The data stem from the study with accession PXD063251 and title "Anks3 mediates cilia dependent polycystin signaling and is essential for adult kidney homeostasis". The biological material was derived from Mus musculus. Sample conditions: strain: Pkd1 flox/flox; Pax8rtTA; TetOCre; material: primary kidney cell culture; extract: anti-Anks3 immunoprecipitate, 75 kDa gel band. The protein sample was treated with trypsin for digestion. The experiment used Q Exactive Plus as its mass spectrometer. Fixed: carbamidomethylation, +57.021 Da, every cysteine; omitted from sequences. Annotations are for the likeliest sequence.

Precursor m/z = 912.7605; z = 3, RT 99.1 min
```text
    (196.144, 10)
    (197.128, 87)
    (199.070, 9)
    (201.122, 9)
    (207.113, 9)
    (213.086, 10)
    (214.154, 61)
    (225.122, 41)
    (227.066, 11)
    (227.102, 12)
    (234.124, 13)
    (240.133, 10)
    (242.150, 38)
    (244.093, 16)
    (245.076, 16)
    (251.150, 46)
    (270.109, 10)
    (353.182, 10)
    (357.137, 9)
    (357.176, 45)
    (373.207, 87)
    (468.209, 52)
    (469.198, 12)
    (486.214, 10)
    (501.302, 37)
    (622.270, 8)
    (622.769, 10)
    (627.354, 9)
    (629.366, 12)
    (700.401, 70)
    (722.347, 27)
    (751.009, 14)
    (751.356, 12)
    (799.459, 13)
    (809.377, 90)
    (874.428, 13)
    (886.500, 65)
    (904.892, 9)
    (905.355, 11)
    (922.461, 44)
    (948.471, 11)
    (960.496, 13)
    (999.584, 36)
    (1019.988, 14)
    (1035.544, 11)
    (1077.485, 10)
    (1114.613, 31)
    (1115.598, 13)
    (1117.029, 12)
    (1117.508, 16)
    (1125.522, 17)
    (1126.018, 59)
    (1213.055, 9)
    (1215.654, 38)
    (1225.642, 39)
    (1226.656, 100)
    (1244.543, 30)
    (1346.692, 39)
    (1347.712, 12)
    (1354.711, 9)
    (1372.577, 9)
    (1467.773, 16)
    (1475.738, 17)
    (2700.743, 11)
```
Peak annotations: 373.207 y3 +PEK, 501.302 y4 +K, 629.366 y5 +Q, 700.401 y6 +A, 799.459 y7 +V, 886.500 y8 +S, 999.584 y9 +L, 1114.613 y10 +D, 1215.654 y11 +T, 1346.692 y12 +M, 1475.738 y13 +E, 874.428 y16^2 +SNA, 1019.988 y19^2 +GSF, 1077.485 y20^2 +D, 1126.018 y21^2 +P, 242.150 b2 +QL, 486.214 b4 +ED, 1117.029 y21-H2O^2, 1117.508 y21-NH3^2, 225.122 b2-NH3, 353.182 b3-H2O, 468.209 b4-H2O, 469.198 b4-NH3, 1372.577 b13-H2O, 214.154 a2, 201.122 int(LS), 213.086 int(DP), 227.066 int(ED-H2O), 227.102 int(PE), 245.076 int(ED), 270.109 int(PDG), 357.137 int(PDGS)
What it could be: {"QLEDPDGSFSNAEMTDLSVAQKPEK": "confident"}
PTMs: none; Formula: C115H182N30O45S; Theoretical neutral mass: 2735.2596 Da; Error: +0.0 ppm; Share of listed intensity explained: 53%; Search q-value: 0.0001; Protein's organism: Mus musculus; Measured neutral mass: 2735.260 Da